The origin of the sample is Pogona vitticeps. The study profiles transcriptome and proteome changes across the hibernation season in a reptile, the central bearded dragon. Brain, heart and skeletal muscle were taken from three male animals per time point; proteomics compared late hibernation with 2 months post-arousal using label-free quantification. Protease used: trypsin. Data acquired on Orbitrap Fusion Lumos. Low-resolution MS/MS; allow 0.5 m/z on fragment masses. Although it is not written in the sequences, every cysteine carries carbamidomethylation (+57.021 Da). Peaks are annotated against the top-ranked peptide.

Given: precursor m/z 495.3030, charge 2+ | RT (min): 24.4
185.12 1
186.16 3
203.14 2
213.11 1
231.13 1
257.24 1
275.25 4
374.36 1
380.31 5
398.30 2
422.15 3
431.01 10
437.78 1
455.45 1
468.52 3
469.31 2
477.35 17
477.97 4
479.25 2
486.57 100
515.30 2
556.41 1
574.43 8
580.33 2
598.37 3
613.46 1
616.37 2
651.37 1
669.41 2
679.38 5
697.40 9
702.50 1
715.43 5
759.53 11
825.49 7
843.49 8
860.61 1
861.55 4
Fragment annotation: y2 +KK (275.25), y5 +VTV (574.43), y7 +GK (759.53), y7^2+ (380.31), y8^2+ +T (431.01), b5 (515.30), b6 +T (616.37), b7 +V (715.43), b8 +K (843.49), b6-18 (598.37), b7-18 (697.40), b8-18 (825.49), prec-18^2+ (486.57)
Best match: ETGKVTVKK
Assignment confidence: almost certain, 99%
PTMs: none | Molecular formula: C43H80N12O14 | Mass error: -0.3 ppm | Matched intensity: 73% | Backbone bonds with an ion: 7 of 8 | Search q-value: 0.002 | Observed mass: 988.591 Da